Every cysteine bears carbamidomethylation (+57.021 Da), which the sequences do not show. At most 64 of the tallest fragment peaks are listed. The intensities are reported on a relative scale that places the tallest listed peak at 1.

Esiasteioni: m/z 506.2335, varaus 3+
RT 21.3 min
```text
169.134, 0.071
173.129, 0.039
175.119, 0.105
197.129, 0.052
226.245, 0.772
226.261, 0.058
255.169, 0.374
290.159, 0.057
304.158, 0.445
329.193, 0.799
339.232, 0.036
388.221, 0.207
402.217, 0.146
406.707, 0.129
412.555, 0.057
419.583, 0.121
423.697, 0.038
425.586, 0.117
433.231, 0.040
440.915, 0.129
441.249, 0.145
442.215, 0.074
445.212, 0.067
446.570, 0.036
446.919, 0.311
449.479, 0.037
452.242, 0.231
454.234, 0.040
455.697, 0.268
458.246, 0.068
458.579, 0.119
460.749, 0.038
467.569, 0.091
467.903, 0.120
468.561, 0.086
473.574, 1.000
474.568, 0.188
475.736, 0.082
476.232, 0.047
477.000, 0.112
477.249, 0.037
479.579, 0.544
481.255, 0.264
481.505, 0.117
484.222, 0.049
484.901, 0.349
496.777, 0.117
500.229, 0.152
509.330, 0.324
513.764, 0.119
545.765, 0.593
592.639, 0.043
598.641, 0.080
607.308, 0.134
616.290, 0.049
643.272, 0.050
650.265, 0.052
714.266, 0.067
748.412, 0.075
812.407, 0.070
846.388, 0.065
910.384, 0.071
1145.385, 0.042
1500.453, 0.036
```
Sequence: LRRT(ph)PVM(ox)GT(ph)PGR - 99%
Modifications: phosphorylation on T4, oxidation on M7 and phosphorylation on T9; Theoretical neutral mass: 1515.6782 Da; Precursor mass error: +0.3 ppm; Bond coverage: 5 of 11; Order not fixed by the main ion series: L1-T4, P5-V6, G8-T9, P10-G11
Ions assigned: 175.119 is y1, 329.193 is y3, 714.266 is y6, 910.384 is y8, 455.697 is y8(2+), 607.308 is b4, 304.158 is b4(2+), 402.217 is b6(2+), 475.736 is b7(2+), 616.290 is y6-98, 650.265 is y6-64, 812.407 is y8-98, 846.388 is y8-64, 406.707 is y8-98(2+), 423.697 is y8-64(2+), 509.330 is b4-98, 255.169 is b4-98(2+), 545.765 is b9-98(2+), 473.574 is precursor-98(3+), 484.901 is precursor-64(3+), 500.229 is precursor-18(3+), 169.134 is internal PV-28, 197.129 is internal PV

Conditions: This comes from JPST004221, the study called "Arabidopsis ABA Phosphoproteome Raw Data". Species: Arabidopsis thaliana. Experimental condition: strain: Col-0; genotype: wild type; material: shoot; treatment: abscisic acid (ABA); dose: 50 µM; time: 90 min; extract: phosphopeptide enrichment (HAMMOC). Proteins were digested with trypsin. Mass spectrometer: Q Exactive. Fragmentation method: HCD.